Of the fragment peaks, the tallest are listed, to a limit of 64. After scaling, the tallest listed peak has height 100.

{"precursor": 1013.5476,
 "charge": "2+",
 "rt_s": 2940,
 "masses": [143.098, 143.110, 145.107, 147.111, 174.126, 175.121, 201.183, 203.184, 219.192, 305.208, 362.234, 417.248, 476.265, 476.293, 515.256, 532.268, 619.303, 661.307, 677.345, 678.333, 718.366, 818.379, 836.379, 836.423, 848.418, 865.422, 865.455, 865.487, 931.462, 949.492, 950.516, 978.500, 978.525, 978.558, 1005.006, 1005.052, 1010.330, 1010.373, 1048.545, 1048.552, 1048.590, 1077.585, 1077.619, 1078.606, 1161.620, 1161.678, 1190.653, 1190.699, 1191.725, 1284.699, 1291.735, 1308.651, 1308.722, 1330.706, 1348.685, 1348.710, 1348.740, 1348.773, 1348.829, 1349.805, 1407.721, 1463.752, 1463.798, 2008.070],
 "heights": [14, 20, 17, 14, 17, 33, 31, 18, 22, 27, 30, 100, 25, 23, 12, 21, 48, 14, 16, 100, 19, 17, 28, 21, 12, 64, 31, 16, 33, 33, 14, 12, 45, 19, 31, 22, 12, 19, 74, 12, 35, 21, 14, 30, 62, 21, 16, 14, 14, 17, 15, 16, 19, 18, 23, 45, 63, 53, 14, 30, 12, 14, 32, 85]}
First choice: [iTRAQ8plex]-GNSDGTIVIFVSDLER (confidence 99%)
Modifications: an iTRAQ 8-plex tag on the N-terminus; Calculated monoisotopic mass: 2025.0685 Da; Explained intensity: 42%; Source protein: 2'-5' oligoadenylate synthase (OAS2, A0ABI7Y4I1); Organism: Felis catus; Precursor neutral mass: 2025.081 Da
Peak identities: 678.333 b4, 417.248 y3, 1348.740 y12, 1161.620 b9, 619.303 y5, 978.525 y8, 175.121 y1, 949.492 b7, 931.462 b7-H2O, 865.455 y7, 362.234 b1, 532.268 y4, 1077.585 y9, 718.366 y6, 1308.722 b10, 818.379 b6-H2O, 1291.735 y11, 661.307 b4-NH3, 1190.699 y10, 1463.752 y13, 848.418 y7-NH3, 515.256 y4-NH3, 1048.552 b8

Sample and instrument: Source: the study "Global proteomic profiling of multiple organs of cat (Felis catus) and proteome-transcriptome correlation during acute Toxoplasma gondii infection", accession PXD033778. Organism of origin: Felis catus. Recorded for this sample: time: 7 days post-infection. Digest: trypsin. Acquisition instrument: TripleTOF 5600.